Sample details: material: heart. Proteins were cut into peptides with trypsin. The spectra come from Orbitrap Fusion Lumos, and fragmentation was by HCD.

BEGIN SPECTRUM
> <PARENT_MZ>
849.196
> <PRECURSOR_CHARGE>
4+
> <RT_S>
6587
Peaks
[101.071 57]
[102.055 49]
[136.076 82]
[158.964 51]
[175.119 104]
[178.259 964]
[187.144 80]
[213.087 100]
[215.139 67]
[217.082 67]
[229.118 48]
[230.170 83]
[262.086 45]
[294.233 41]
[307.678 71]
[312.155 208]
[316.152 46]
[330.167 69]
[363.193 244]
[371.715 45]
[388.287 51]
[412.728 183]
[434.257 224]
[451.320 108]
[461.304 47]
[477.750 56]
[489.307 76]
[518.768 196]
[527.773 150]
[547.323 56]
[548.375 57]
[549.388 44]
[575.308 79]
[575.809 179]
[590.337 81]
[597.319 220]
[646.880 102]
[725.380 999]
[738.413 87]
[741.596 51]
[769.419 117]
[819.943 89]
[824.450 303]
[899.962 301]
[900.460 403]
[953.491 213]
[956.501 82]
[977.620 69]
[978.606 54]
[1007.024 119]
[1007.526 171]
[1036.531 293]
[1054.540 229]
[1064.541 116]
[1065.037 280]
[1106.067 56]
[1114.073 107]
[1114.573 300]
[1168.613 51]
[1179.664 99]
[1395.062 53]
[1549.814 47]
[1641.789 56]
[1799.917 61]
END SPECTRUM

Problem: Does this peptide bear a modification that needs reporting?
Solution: Yes - a TMTpro tag on the N-terminus, carbamidomethylation on C12 and a TMTpro tag on K19.

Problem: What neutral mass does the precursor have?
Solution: 3392.755 Da, which is the difference m/z − 1.00728 multiplied by 4.

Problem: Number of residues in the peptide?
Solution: 23 residues.

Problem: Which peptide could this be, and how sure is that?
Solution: [+304.2071]-EYQVETIVDTLC[+57.0215]TNMLSDK[+304.2071]EQLR
Posterior probability: 99%

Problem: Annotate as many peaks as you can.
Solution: 175.119 y1 | 489.307 y5^2 | 1179.664 y7 | 590.337 y7^2 | 646.880 y8^2 | 769.419 y10^2 | 819.943 y11^2 | 899.962 y12^2 | 956.501 y13^2 | 1007.024 y14^2 | 1064.541 y15^2 | 1114.073 y16^2 | 434.257 b1 | 597.319 b2 | 725.380 b3 | 824.450 b4 | 953.491 b5 | 1054.540 b6 | 1036.531 b6-H2O | 187.144 TI-CO internal | 215.139 TI internal | 217.082 DT internal | 229.118 VE internal | 262.086 C[+57.0215]T internal | 312.155 VET-H2O internal | 316.152 VDT internal | 330.167 VET internal | 101.071 imm(Q) | 102.055 imm(E) | 136.076 imm(Y) | 900.460 y12^2+i | 1007.526 y14^2+i | 1065.037 y15^2+i

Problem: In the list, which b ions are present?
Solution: b1, b2, b3, b4, b5 and b6.